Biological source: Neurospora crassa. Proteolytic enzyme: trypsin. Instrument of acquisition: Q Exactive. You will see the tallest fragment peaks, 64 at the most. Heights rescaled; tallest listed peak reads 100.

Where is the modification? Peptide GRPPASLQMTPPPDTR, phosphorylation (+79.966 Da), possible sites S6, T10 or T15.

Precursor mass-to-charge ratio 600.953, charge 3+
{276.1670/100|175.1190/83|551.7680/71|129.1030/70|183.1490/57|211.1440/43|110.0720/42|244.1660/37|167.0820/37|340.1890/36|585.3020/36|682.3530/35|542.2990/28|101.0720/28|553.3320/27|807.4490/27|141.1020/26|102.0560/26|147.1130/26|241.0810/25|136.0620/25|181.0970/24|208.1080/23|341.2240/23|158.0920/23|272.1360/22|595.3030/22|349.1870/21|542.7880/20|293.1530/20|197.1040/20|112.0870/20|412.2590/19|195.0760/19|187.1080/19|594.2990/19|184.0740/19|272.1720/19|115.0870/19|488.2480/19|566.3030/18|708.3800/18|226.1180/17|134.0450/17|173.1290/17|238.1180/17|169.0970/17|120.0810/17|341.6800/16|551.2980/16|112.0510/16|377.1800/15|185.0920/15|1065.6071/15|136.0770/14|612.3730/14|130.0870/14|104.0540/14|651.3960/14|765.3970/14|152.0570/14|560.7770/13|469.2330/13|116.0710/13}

The site that agrees with b6 at 566.3030 and b8 at 807.4490 is T10 and not S6. When tested against y2 at 276.1670, y5 at 585.3020 and y6 at 682.3530, the placement at T10 holds and the placement at T15 does not. T10 bears the modification, and the peptide is GRPPASLQMT(+79.97)PPPDTR.

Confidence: 99%
Marked peaks: Imm-Q at 101.0720 | Imm-M at 104.0540 | Imm-R-NH3 at 112.0870 | y1-NH3 at 158.0920 | y1 at 175.1190 | b2-NH3 at 197.1040 | y2 at 276.1670 | y5++ at 293.1530 | y6++ at 341.6800 | y4 at 488.2480 | b6 at 566.3030 | y5 at 585.3020 | y6 at 682.3530 | y7-H3PO4 at 765.3970 | b8 at 807.4490